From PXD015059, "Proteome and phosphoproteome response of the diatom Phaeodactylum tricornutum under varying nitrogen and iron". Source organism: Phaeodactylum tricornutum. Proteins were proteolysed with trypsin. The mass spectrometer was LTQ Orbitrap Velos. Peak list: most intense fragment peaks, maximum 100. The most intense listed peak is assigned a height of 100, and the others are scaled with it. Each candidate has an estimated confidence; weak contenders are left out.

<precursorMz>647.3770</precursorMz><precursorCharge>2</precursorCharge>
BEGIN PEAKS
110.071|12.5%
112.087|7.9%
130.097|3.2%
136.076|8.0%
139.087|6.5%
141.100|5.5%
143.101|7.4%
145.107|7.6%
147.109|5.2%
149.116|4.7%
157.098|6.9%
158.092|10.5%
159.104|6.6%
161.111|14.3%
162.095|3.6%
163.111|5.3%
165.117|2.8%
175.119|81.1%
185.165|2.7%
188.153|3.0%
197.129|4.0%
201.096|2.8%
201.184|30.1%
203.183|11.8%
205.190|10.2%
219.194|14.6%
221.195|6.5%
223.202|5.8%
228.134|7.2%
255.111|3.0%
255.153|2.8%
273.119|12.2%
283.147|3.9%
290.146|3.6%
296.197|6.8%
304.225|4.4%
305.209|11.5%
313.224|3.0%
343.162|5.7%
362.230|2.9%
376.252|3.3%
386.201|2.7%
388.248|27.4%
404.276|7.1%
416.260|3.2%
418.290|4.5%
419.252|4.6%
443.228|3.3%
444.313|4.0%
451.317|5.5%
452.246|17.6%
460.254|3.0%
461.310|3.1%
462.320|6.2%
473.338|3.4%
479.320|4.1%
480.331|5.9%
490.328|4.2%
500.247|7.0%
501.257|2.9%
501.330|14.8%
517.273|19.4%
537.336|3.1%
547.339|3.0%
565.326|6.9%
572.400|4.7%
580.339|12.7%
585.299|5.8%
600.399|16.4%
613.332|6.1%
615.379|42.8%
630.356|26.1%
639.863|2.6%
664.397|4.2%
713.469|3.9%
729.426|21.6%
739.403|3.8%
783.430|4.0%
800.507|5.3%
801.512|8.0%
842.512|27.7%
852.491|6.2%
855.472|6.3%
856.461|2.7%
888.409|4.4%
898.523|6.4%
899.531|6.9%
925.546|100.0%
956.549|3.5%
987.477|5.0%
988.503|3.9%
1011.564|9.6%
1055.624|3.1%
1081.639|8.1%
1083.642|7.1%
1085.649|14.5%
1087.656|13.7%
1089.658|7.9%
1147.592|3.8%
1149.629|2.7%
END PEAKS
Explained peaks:
mz,ion
175.119,y1
290.146,y2
460.254,y4
517.273,y5
630.356,y6
729.426,y7
842.512,y8
452.246,b1
565.326,b2
664.397,b3
158.092,y1-NH3
273.119,y2-NH3
386.201,y3-NH3
443.228,y4-NH3
500.247,y5-NH3
613.332,y6-NH3
501.330,b2-CH4SO
600.399,b3-CH4SO
537.336,a2
615.379,prec-CH4SO++
228.134,IGG internal
343.162,GGLD internal
112.087,Imm-R-NH3
Best match: [iTRAQ8plex]-M[Oxidation]LVIGGLDR (0.99)
PTMs: an iTRAQ 8-plex tag on the N-terminus and oxidation on M1
Formula: C49[13C]7H100N15[15N]O16S
Monoisotopic mass: 1292.7429 Da
Matched intensity: 37%
Bonds covered: 7 of 8
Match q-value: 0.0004
Source protein: Lysine--tRNA ligase (PHATRDRAFT_42289, B7GAE4)
Position in protein: 244-252
Measured neutral mass: 1292.739 Da